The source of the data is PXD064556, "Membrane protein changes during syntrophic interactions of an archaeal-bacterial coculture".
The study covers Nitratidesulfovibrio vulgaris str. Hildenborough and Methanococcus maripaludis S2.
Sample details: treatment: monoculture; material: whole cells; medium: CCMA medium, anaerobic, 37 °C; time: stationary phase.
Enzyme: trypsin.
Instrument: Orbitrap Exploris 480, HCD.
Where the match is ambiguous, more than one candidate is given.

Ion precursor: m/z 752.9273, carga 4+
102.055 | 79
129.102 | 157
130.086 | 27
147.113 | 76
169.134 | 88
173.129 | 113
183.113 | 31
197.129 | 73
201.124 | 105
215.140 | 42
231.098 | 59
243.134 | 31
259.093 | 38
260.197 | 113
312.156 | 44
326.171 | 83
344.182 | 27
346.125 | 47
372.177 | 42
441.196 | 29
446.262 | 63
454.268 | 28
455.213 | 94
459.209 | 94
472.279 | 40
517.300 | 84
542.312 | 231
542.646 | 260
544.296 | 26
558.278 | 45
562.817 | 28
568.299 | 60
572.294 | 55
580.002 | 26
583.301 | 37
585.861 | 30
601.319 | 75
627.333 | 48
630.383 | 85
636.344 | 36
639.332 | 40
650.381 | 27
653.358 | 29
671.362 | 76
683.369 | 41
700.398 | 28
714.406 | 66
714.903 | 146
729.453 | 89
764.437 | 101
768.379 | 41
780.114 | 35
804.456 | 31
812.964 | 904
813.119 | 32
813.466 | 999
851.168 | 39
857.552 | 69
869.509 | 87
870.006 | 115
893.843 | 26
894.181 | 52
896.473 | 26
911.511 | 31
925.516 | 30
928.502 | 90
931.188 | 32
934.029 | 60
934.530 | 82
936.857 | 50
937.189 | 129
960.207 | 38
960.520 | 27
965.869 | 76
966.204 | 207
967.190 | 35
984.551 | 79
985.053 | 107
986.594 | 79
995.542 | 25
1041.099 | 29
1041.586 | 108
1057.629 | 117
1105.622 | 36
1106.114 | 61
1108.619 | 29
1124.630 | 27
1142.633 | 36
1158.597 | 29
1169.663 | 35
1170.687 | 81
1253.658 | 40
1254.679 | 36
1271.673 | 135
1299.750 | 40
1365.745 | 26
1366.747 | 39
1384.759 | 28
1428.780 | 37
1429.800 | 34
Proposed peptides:
1) LSEELVKELTELPVEELAEKVIAGEIK (confidence 0.99)
Chemical formula: C135H230N30O46
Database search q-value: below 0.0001
Protein's organism: Methanococcus maripaludis
Matched peaks: imm(E) = 102.06, y1-H2O = 129.10, y1-NH3 = 130.09, y1 = 147.11, internal PV-CO = 169.13, a2 = 173.13, b2-H2O = 183.11, internal PV = 197.13, b2 = 201.12, internal LT = 215.14, internal TE = 231.10, internal EL = 243.13, internal EE = 259.09, y2 = 260.20, b3-H2O = 312.16, internal PVE = 326.17, internal ELT = 344.18, internal SEE = 346.13, internal EEL = 372.18, b4-H2O = 441.20, y4 = 446.26, internal PVEE = 455.21, b4 = 459.21, internal KELT = 472.28, y5 = 517.30, y15(3+) = 542.31, y15(3+) 13C = 542.65, a5 = 544.30, b10-H2O(2+) = 562.82, internal PVEEL = 568.30, b5 = 572.29, y16(3+) = 580.00, y11(2+) = 585.86, b11-H2O(2+) = 627.33, y6 = 630.38, b11(2+) = 636.34, internal PVEELA = 639.33, y12(2+) = 650.38, b6-H2O = 653.36, b6 = 671.36, y13(2+) = 714.90, y7 = 729.45, y14(2+) = 764.44, y21(3+) = 780.11, y15-NH3(2+) = 804.46, y15(2+) = 812.96, y15(2+) 13C = 813.47, y8 = 857.55, y16(2+) = 869.51, y16(2+) 13C = 870.01, y24(3+) = 893.84, y24(3+) 13C = 894.18, y17-NH3(2+) = 925.52, b8 = 928.50, y17(2+) = 934.03, y17(2+) 13C = 934.53, y25(3+) = 936.86, y25(3+) 13C = 937.19, y26(3+) = 965.87, y26(3+) 13C = 966.20, y18(2+) = 984.55, y18(2+) 13C = 985.05, y9 = 986.59, y19(2+) = 1041.10, b9 = 1041.59, y10 = 1057.63, y20(2+) = 1105.62, y20(2+) 13C = 1106.11, b10-H2O = 1124.63, b10 = 1142.63, y21(2+) = 1169.66, b11-H2O = 1253.66, b11 = 1271.67, y12 = 1299.75, b12-H2O = 1366.75, b12 = 1384.76